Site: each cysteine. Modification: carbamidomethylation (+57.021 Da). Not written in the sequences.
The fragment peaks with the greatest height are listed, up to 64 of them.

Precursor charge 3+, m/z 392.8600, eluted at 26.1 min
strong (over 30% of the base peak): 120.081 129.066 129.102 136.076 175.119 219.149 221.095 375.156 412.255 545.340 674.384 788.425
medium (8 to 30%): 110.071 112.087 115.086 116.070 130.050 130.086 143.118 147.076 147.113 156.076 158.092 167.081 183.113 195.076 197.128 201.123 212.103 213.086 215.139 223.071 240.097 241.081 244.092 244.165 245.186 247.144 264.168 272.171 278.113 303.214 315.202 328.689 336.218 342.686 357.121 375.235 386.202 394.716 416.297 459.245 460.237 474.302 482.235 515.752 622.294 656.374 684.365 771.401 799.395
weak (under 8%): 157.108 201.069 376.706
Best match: EQMNEELKR [very high]
Theoretical neutral mass: 1175.5605 Da
Precursor error: -2.0 ppm
Share of listed intensity explained: 30%
Fragment annotation:
- imm. R-NH3, 112.087
- y1-H2O, 157.108
- y1-NH3, 158.092
- y1, 175.119
- b2-H2O, 240.097
- b2-NH3, 241.081
- y4-H2O++, 264.168
- y2, 303.214
- y5-H2O++, 328.689
- y6-NH3++, 386.202
- y6++, 394.716
- y3, 416.297
- y7++, 460.237
- y8-NH3++, 515.752
- y4, 545.340
- y5-H2O, 656.374
- y5, 674.384
- y6-NH3, 771.401
- y6, 788.425

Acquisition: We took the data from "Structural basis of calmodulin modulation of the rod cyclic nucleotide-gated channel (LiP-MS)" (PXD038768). Organism of origin: Bos taurus. The sample: material: rod outer segment membranes. The proteins underwent trypsin digestion. Spectra were acquired by HCD fragmentation; the instrument was Orbitrap Exploris 480.